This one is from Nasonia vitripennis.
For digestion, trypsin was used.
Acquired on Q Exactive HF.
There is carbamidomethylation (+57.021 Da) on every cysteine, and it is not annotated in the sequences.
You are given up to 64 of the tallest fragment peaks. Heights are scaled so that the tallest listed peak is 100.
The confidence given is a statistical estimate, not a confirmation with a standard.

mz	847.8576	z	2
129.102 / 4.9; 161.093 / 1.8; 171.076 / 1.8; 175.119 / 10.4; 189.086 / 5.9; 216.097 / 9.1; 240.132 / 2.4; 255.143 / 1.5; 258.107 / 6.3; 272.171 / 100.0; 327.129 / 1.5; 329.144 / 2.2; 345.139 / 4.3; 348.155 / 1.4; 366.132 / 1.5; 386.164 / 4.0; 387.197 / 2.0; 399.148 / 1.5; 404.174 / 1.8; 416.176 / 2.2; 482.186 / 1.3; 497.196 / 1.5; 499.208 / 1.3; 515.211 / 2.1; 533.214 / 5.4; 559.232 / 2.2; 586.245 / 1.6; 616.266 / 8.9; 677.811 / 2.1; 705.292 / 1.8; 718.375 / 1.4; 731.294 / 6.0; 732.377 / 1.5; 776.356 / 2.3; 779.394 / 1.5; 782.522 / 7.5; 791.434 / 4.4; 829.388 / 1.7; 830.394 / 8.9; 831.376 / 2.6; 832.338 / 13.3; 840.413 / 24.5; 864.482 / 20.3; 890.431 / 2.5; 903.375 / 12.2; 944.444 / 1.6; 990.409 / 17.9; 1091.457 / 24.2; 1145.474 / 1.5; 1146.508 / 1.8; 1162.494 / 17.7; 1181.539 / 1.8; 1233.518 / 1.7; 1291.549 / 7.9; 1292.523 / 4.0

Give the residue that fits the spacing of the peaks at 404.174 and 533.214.
The step is 129.040; glutamate (E) has residue mass 129.043 and matches it.

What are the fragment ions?
y2 = 272.171; y11 = 1091.457; y10 = 990.409; y12 = 1162.494; y8 = 832.338; y9 = 903.375; y1 = 175.119; internal SQ = 216.097; y6 = 616.266; b3-H2O = 258.107; y7 = 731.294; b2 = 189.086; b5 = 533.214; internal SQE = 345.139; b4-H2O = 386.164; internal SQEA = 416.176; internal QEA = 329.144; b5-H2O = 515.211; y3 = 387.197; b4 = 404.174; a2 = 161.093; b2-H2O = 171.076; b6-H2O = 586.245; internal SQE-H2O = 327.129; y2-NH3 = 255.143; y12-NH3 = 1145.474

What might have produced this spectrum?
STSQEATSATDGGDDPR, probability 99%

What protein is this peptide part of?
Ig-like domain-containing protein (A0A7M7QQW0), residues 4589 to 4605; it is shared, with other genes numbering 7.

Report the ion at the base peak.
You are looking at y2 at m/z 272.171, which corresponds to the last 2 residues (PR), charge 1+.